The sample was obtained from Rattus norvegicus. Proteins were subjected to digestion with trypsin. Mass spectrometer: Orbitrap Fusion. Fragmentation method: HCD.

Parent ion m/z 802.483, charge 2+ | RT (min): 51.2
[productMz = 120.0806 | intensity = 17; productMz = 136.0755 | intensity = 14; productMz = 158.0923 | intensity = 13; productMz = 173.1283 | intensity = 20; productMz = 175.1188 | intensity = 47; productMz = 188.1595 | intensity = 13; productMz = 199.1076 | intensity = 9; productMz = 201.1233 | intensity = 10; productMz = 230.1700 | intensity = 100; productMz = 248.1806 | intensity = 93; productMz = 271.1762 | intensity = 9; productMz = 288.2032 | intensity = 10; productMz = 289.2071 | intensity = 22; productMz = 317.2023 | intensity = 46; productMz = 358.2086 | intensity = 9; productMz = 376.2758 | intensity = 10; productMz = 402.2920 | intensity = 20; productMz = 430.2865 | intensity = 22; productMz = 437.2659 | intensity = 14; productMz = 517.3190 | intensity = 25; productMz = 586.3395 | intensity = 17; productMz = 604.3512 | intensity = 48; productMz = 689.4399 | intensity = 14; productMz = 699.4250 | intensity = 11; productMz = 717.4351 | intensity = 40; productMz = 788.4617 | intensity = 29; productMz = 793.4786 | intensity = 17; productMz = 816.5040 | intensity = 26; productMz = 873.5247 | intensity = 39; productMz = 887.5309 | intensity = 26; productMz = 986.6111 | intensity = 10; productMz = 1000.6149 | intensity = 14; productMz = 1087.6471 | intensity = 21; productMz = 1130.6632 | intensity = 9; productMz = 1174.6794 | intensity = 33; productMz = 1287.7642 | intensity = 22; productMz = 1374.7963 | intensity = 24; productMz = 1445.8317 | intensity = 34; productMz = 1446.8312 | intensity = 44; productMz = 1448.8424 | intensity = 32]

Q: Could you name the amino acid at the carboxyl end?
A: R, that is, arginine.

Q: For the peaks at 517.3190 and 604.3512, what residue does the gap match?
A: Observed difference: 87.0322. Matching residue: serine (S). Residue mass: 87.0320.

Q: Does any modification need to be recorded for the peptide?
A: Yes. Reportable: a TMT 6/10/11-plex tag on the N-terminus.

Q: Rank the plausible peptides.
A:
- [+229.1629]-SLSSIVGLSGVSLR [very strong]

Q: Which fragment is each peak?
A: tag ion at 230.1700, b4 at 604.3512, y1 at 175.1188, b1 at 317.2023, b5 at 717.4351, b7 at 873.5247, y12 at 1174.6794, y8 at 788.4617, b6 at 816.5040, y9 at 887.5309, b3 at 517.3190, a1 at 289.2071, b2 at 430.2865, y13 at 1287.7642, y11 at 1087.6471, internal LS-CO at 173.1283, a2 at 402.2920, precursor-H2O^2 at 793.4786, b4-H2O at 586.3395, a5 at 689.4399, y10 at 1000.6149, y1-NH3 at 158.0923, b5-H2O at 699.4250, y2 at 288.2032, b8 at 986.6111, internal LS at 201.1233, y2-NH3 at 271.1762, b10 at 1130.6632, y3-NH3 at 358.2086

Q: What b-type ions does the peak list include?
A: b1, b2, b3, b4, b5, b6, b7, b8 and b10.

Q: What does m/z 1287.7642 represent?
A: The ion y13 accounts for m/z 1287.7642: the last 13 residues (LSSIVGLSGVSLR), charge 1+.

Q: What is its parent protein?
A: Potassium voltage-gated channel subfamily C member 3 (Kcnc3, A0A8J8XF86), residues 732 to 745.

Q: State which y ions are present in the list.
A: y1, y2, y8, y9, y10, y11, y12 and y13.